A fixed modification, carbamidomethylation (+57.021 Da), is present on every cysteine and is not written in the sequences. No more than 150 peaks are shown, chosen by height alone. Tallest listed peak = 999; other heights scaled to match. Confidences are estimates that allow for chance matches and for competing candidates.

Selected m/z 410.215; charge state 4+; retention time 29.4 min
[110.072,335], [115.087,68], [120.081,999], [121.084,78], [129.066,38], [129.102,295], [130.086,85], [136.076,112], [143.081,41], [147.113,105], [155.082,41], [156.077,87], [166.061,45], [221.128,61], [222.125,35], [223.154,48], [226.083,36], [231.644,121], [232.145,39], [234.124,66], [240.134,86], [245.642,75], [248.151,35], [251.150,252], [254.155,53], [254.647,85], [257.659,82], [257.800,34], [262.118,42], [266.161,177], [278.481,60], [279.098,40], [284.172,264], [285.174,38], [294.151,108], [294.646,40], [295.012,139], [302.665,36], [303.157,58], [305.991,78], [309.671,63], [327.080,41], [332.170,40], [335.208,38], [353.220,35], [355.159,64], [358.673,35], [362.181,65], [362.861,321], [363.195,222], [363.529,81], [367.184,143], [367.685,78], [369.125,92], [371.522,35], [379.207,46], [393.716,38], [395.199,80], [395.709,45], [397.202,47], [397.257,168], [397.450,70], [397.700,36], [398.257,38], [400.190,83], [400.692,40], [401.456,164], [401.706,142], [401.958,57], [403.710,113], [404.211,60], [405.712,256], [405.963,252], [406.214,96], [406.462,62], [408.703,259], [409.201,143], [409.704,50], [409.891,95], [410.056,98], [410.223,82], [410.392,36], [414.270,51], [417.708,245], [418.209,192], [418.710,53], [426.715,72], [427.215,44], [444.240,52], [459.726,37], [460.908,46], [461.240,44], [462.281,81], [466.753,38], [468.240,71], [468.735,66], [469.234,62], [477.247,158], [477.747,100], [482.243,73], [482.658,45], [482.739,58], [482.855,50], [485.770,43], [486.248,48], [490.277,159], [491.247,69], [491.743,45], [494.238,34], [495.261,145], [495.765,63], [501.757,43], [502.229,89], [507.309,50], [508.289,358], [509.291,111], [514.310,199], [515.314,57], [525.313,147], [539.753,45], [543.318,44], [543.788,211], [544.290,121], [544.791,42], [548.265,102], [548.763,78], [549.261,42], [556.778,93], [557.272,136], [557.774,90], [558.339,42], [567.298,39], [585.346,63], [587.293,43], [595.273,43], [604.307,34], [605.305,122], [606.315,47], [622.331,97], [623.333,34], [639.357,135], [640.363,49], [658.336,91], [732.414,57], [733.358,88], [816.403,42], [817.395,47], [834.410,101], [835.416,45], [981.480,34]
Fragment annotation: {"147.113": "y_1 +K", "284.172": "y_2 +H", "397.257": "y_3 +L", "525.313": "y_4 +Q", "639.357": "y_5 +N", "393.716": "y_6^2 +F", "444.240": "y_7^2 +T", "501.757": "y_8^2 +D", "460.908": "y_11^3 +LHQ", "508.289": "b_4", "254.647": "b_4^2", "426.715": "b_7^2 +QDT", "557.272": "b_9^2 +FN", "129.102": "y_1-H2O", "130.086": "y_1-NH3", "266.161": "y_2-H2O", "622.331": "y_5-NH3", "556.778": "y_9-H2O^2", "240.134": "b_2-H2O", "353.220": "b_3-H2O", "490.277": "b_4-H2O", "245.642": "b_4-H2O^2", "309.671": "b_5-H2O^2", "733.358": "b_6-H2O", "367.184": "b_6-H2O^2", "834.410": "b_7-H2O", "417.708": "b_7-H2O^2", "981.480": "b_8-H2O", "491.247": "b_8-H2O^2", "548.265": "b_9-H2O^2", "405.712": "parent-H2O^4", "405.963": "parent-NH3^4", "223.154": "int(LH-CO)", "234.124": "int(FN-CO)", "251.150": "int(LH)", "262.118": "int(FN)", "379.207": "int(LHQ)", "494.238": "int(LHQD)", "110.072": "imm(H)", "120.081": "imm(F)", "121.084": "imm(F)+i", "285.174": "y_2+i", "367.685": "b_6-H2O^2+i", "398.257": "y_3+i", "406.214": "parent-NH3^4+i", "406.462": "parent-NH3^4+2i", "418.209": "b_7-H2O^2+i", "418.710": "b_7-H2O^2+2i", "427.215": "b_7^2+i", "461.240": "y_11^3+i", "509.291": "b_4+i", "548.763": "b_9-H2O^2+i", "549.261": "b_9-H2O^2+2i", "557.774": "b_9^2+i", "623.333": "y_5-NH3+i", "640.363": "y_5+i", "835.416": "b_7-H2O+i"}
Best match: Q[+0.9840]KLHQDTFNQLHK, moderate; alternatively QKLHQ[+0.9840]DTFNQLHK, very weak
The site of the modification is ambiguous.
Species: Homo sapiens
Neutral mass: 1636.831 Da

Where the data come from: The sample derives from Homo sapiens. Tandem mass spectra were obtained by HCD.